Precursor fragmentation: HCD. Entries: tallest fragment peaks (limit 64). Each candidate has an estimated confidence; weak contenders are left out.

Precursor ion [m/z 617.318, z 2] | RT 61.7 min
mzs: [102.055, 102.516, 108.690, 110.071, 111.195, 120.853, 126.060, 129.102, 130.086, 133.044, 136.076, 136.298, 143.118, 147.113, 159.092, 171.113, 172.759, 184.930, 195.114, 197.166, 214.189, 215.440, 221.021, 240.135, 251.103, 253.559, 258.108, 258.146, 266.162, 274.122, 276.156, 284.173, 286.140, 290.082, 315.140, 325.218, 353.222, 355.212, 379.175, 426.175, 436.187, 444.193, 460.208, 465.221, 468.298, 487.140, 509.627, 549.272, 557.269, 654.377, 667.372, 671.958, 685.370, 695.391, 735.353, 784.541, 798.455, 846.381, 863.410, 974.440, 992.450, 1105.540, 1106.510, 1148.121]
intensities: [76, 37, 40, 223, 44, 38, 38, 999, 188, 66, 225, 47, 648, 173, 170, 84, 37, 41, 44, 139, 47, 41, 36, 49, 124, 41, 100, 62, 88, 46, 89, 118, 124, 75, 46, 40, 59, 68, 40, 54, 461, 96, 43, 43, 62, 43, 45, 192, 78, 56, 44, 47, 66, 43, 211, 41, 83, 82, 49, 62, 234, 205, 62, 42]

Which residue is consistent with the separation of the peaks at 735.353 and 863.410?
Gap: 128.057 | Match: glutamine (Q) | Residue mass: 128.059

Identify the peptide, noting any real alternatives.
1. KLEQWLC(cam)EK (0.99)

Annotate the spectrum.
147.113 [y_1] | 276.156 [y_2] | 436.187 [y_3] | 549.272 [y_4] | 735.353 [y_5] | 863.410 [y_6] | 992.450 [y_7] | 1105.540 [y_8] | 685.370 [b_5] | 798.455 [b_6] | 129.102 [y_1-H2O] | 130.086 [y_1-NH3] | 258.146 [y_2-H2O] | 846.381 [y_6-NH3] | 974.440 [y_7-H2O] | 353.222 [b_3-H2O] | 214.189 [a_2] | 102.055 [Imm-E] | 133.044 [Imm-C(cam)] | 159.092 [Imm-W]

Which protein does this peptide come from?
Alpha-lactalbumin (LALBA, P00709), residues 133 to 141.

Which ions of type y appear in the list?
y1, y2, y3, y4, y5, y6, y7 and y8.